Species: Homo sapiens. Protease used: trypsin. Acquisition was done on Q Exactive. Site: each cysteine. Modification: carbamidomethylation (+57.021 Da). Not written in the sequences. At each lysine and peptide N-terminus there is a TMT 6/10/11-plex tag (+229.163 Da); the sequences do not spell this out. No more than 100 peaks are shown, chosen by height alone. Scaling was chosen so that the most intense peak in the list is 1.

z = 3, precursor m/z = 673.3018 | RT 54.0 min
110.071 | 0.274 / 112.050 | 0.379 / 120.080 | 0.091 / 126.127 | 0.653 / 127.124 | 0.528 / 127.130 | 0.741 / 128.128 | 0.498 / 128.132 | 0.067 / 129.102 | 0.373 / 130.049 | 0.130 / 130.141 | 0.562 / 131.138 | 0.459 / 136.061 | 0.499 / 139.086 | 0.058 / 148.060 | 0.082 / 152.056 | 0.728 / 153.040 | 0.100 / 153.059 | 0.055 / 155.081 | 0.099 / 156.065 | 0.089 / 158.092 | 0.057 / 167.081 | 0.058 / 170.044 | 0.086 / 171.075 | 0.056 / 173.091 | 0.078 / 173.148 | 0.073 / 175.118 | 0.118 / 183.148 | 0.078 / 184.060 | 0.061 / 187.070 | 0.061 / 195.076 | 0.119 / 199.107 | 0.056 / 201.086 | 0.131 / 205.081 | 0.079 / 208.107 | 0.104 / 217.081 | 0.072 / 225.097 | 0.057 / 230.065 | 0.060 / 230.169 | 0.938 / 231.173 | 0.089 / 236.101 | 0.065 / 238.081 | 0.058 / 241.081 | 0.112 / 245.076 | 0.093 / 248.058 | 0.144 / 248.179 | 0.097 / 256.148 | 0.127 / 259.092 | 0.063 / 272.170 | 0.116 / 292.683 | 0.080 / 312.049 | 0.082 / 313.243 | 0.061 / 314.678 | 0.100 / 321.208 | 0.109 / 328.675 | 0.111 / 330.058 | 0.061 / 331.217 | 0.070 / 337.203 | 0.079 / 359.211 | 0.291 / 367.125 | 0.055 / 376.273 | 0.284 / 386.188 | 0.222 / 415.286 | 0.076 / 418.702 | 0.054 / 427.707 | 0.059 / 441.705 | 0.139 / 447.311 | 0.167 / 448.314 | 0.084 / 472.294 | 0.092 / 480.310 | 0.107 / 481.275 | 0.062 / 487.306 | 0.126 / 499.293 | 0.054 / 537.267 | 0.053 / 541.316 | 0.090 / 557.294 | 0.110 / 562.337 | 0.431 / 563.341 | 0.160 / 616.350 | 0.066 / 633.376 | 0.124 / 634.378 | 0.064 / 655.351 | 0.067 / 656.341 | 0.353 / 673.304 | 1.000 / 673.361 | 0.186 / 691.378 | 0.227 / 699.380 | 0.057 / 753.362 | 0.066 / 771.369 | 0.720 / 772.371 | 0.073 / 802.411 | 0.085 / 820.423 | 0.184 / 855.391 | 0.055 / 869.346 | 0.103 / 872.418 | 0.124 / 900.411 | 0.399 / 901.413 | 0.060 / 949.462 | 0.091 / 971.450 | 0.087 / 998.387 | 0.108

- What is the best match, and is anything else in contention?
  EIS[Phospho]DDEAEEEKGE (confident, 99%)

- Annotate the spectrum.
  148.060	y1 +E
205.081	y2 +G
562.337	y3 +K
691.378	y4 +E
820.423	y5 +E
949.462	y6 +E
359.211	b1 +E
472.294	b2 +I
869.346	b5 +S[Phospho]DD
998.387	b6 +E
130.049	y1-18
187.070	y2-18
802.411	y5-18
541.316	b3-98
656.341	b4-98
771.369	b5-98
900.411	b6-98
971.450	b7-98
331.217	a1
616.350	int(EEK)
230.169	cleaved tag
126.127	reporter
127.124	reporter
127.130	reporter
128.128	reporter
128.132	reporter
130.141	reporter
131.138	reporter
231.173	cleaved tag 13C
563.341	y3 13C
772.371	b5-98 13C
901.413	b6-98 13C